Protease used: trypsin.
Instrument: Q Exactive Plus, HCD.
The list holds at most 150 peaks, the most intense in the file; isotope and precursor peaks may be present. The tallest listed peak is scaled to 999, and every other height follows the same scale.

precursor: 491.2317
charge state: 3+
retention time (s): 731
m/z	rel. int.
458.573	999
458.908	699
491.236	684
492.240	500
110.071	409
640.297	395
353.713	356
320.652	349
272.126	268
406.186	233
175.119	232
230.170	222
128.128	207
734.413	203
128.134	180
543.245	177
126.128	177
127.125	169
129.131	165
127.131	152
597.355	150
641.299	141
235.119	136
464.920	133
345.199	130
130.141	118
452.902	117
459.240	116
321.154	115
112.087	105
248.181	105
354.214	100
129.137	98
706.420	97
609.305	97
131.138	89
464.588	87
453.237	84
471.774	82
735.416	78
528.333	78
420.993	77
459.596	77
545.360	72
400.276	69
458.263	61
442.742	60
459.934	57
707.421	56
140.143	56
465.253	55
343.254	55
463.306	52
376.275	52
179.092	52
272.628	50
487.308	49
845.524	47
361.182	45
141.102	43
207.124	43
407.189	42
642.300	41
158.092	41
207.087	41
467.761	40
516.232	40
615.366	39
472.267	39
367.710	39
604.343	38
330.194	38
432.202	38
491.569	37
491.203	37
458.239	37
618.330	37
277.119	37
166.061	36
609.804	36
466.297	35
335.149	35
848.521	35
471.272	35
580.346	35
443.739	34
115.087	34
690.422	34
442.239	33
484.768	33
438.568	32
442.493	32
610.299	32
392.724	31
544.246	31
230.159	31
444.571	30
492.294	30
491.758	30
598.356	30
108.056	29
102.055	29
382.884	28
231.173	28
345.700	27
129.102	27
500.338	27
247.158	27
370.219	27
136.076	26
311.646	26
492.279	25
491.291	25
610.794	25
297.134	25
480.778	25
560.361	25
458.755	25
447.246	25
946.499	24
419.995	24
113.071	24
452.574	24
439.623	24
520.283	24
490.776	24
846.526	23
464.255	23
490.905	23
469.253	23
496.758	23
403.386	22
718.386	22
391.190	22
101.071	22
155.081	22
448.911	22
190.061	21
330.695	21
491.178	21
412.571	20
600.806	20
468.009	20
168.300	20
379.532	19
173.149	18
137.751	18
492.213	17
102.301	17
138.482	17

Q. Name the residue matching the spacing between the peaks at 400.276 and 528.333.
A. Observed 128.057, residue mass 128.059, matched to glutamine (Q).

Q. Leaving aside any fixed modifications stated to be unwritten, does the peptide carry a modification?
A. Yes, a TMT 6/10/11-plex tag on the N-terminus, phosphorylation on S4 and carbamidomethylation on C9.

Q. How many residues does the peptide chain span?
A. Length: 10 residues.

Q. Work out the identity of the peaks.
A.
- prec-H3PO4(3+), 458.57
- prec-H3PO4(3+) M+1, 458.91
- H immonium, 110.07
- y5, 640.30
- y5(2+), 320.65
- y4(2+), 272.13
- y3, 406.19
- y1, 175.12
- tag ion, 230.17
- tag reporter, 128.13
- b5-H3PO4, 734.41
- tag reporter, 128.13
- y4, 543.25
- tag reporter, 126.13
- tag reporter, 127.13
- tag reporter, 129.13
- tag reporter, 127.13
- b4-H3PO4, 597.36
- y5 M+1, 641.30
- internal-HP, 235.12
- tag reporter, 130.14
- prec-H3PO4(3+) M+2, 459.24
- y5(2+) M+1, 321.15
- R-NH3 immonium, 112.09
- tag reporter, 129.14
- tag reporter, 131.14
- b5-H3PO4 M+1, 735.42
- b3, 528.33
- b2, 400.28
- b1, 343.25
- y4(2+) M+1, 272.63
- internal-HP-CO, 207.12
- y3 M+1, 407.19
- y5 M+2, 642.30
- y1-NH3, 158.09
- y9-H3PO4(2+), 516.23
- b5-H3PO4(2+), 367.71
- y2, 335.15
- b7-H3PO4(2+), 484.77
- y4 M+1, 544.25
- b4-H3PO4 M+1, 598.36
- tag ion M+1, 231.17
- a3, 500.34
- b8-H3PO4(2+), 520.28
- Q immonium, 101.07

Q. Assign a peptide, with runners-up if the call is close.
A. [TMT6plex]-LGQS[Phospho]HPHAC[Carbamidomethyl]R [very strong]

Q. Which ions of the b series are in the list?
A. b1, b2 and b3.

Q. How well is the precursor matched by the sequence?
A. Error in ppm: -1.5 (calculated m/z 491.2324).

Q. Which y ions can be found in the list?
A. y1, y2, y3, y4 and y5.